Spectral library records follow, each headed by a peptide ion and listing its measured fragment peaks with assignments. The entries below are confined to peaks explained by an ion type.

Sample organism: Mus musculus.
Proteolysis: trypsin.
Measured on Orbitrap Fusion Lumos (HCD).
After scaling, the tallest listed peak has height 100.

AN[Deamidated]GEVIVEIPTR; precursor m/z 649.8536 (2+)
159.077 <24.8> (a2)
175.119 <5.9> (y1)
187.072 <25.1> (b2)
244.093 <9.1> (b3)
286.141 <14.6> (int GEV)
302.099 <11.1> (int N[Deamidated]GE)
345.141 <9.9> (a4)
355.125 <11.7> (b4-18)
373.138 <25.8> (b4)
373.220 <24.9> (y3)
401.169 <6.2> (int N[Deamidated]GEV)
444.210 <9.8> (a5)
454.195 <7.5> (b5-18)
472.205 <20.7> (b5)
486.307 <23.3> (y4)
557.293 <5.6> (a6)
585.289 <8.2> (b6)
615.350 <36.0> (y5)
641.339 <8.1> (precursor-17^2)
714.417 <78.9> (y6)
827.501 <100.0> (y7)
926.573 <46.9> (y8)
1112.625 <8.6> (y10)
Est. probability: 98%

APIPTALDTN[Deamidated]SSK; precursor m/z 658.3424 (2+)
129.102 <2.0> (y1-18)
141.103 <12.3> (a2)
147.113 <1.4> (y1)
169.098 <28.8> (b2)
171.112 <1.4> (int PT-28)
183.150 <4.0> (int PI-28)
199.107 <2.9> (int PT)
211.144 <1.6> (int PI)
234.145 <1.6> (y2)
254.186 <2.3> (a3)
282.182 <13.0> (b3)
321.180 <4.3> (y3)
383.230 <1.4> (int IPTA)
436.204 <2.4> (y4)
498.256 <2.6> (int PTALD)
508.754 <2.0> (y10-18^2)
517.755 <40.2> (y10^2)
537.254 <8.6> (y5)
574.295 <3.4> (y11^2)
652.279 <5.1> (y6)
765.364 <5.0> (y7)
779.432 <1.3> (b8)
836.400 <7.2> (y8)
937.452 <7.6> (y9)
995.499 <1.5> (b10)
1016.492 <5.9> (y10-18)
1034.503 <100.0> (y10)
1147.584 <8.7> (y11)
Est. probability: 99%

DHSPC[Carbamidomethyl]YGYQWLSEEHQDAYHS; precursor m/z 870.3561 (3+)
110.071 <20.8> (Imm-H)
136.075 <11.8> (Imm-Y)
159.092 <13.4> (Imm-W)
225.098 <17.2> (a2)
243.110 <27.1> (y2)
253.094 <100.0> (b2)
322.115 <22.5> (b3-18)
340.127 <76.0> (b3)
720.307 <10.2> (y6)
864.353 <43.6> (precursor-18^3)
980.364 <9.9> (b8)
986.391 <13.3> (y8)
1066.921 <8.5> (b17^2)
1102.448 <11.3> (b18^2)
1102.952 <17.4> (b18^2 M+1)
1108.421 <20.6> (b9)
1126.461 <18.2> (y18-18^2)
1126.960 <30.5> (y18-17^2)
1135.479 <74.8> (y18^2)
1169.982 <10.8> (y19-18^2)
1170.476 <20.0> (y19-17^2)
1178.996 <37.7> (y19^2)
1183.983 <14.8> (b19^2)
1184.471 <23.6> (y10-18)
1202.458 <37.7> (y10)
1315.553 <14.1> (y11)
1501.644 <10.2> (y12)
Est. probability: 99%

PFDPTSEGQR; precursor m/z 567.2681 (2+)
120.080 <4.6> (Imm-F)
175.119 <4.8> (y1)
217.134 <37.2> (a2)
245.130 <18.0> (b2)
263.102 <2.8> (int FD)
360.157 <45.8> (b3)
360.203 <3.9> (y3)
387.691 <10.4> (y7^2)
576.279 <4.5> (y5)
677.328 <4.8> (y6)
774.377 <100.0> (y7)
889.405 <61.2> (y8)
1036.473 <28.0> (y9)
Est. probability: 99%